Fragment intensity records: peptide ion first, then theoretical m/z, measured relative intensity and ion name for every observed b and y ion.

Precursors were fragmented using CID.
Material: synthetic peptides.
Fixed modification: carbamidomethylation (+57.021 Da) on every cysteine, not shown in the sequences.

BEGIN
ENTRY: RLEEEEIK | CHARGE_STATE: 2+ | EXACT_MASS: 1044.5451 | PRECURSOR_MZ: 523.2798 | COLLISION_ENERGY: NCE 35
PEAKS
786.363; 100 <b6> / 899.447; 35 <b7> / 260.197; 33 <y2> / 657.320; 13 <b5> / 528.278; 6 <b4> / 399.235; 5 <b3> / 389.239; 3 <y3> / 518.282; 3 <y4> / 647.325; 3 <y5> / 889.451; 2 <y7> /
270.192; 1 <b2>
END

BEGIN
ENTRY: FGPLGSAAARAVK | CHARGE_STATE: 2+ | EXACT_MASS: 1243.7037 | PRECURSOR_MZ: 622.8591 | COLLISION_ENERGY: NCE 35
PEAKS
520.814; 100 <y11^2> / 830.484; 85 <y9> / 549.325; 46 <y12^2> / 773.463; 35 <y8> / 1098.605; 30 <b12> / 686.431; 25 <y7> / 387.235; 17 <y8^2> / 500.272; 15 <b11^2> / 544.357; 14 <y5> / 615.394; 11 <y6> /
999.537; 11 <b11> / 472.255; 9 <b5> / 302.150; 8 <b3> / 415.234; 8 <b4> / 464.754; 8 <b10^2> / 473.319; 8 <y4> / 943.568; 8 <y10> / 928.500; 6 <b10> / 317.218; 3 <y3> / 559.287; 3 <b6> /
246.181; 2 <y2> / 701.362; 2 <b8> / 772.399; 2 <b9> / 1040.621; 2 <y11> / 1097.643; 2 <y12> / 630.325; 1 <b7>
END

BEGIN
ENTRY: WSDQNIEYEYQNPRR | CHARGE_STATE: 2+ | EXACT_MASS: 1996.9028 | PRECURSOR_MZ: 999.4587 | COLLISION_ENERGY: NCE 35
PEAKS
805.390; 100 <y12^2> / 862.903; 17 <y13^2> / 1125.544; 17 <y8> / 833.438; 14 <y6> / 741.360; 7 <y11^2> / 563.275; 6 <y8^2> / 1823.798; 6 <b14> / 428.273; 5 <y3> / 684.339; 4 <y10^2> / 906.419; 4 <y14^2> /
631.247; 3 <b5> / 744.331; 3 <b6> / 873.374; 3 <b7> / 1165.480; 3 <b9> / 1254.586; 3 <y9> / 542.316; 2 <y4> / 670.374; 2 <y5> / 962.480; 2 <y7> / 517.204; 1 <b4> / 1036.437; 1 <b8> /
1570.645; 1 <b12>
END

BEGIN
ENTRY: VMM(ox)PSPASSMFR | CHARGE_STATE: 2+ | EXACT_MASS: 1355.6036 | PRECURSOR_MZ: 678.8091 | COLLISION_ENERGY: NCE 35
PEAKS
979.467; 100 <y9> / 563.755; 51 <y10^2> / 378.152; 17 <b3> / 795.382; 15 <y7> / 629.275; 8 <y11^2> / 1126.502; 5 <y10> / 562.236; 4 <b5> / 627.292; 3 <y5> / 882.414; 3 <y8> / 231.116; 2 <b2> /
540.260; 2 <y4> / 730.326; 2 <b7> / 904.390; 2 <b9> / 322.187; 1 <y2> / 453.228; 1 <y3> / 659.289; 1 <b6> / 817.358; 1 <b8> / 1182.499; 1 <b11>
END

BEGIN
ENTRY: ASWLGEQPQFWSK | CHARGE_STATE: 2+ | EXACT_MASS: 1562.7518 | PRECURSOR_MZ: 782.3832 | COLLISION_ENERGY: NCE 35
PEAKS
1106.526; 100 <y9> / 792.404; 96 <y6> / 772.362; 48 <b7> / 703.349; 41 <y11^2> / 1330.621; 36 <b11> / 920.462; 31 <y7> / 1144.542; 27 <b10> / 420.224; 22 <y3> / 1049.505; 20 <y8> / 1219.611; 19 <y10> /
458.240; 17 <b4> / 567.293; 16 <y4> / 644.304; 13 <b6> / 345.156; 11 <b3> / 997.474; 11 <b9> / 234.145; 7 <y2> / 610.309; 7 <y10^2> / 515.261; 6 <b5> / 1417.654; 6 <b12> / 695.351; 2 <y5> /
746.865; 2 <y12^2>
END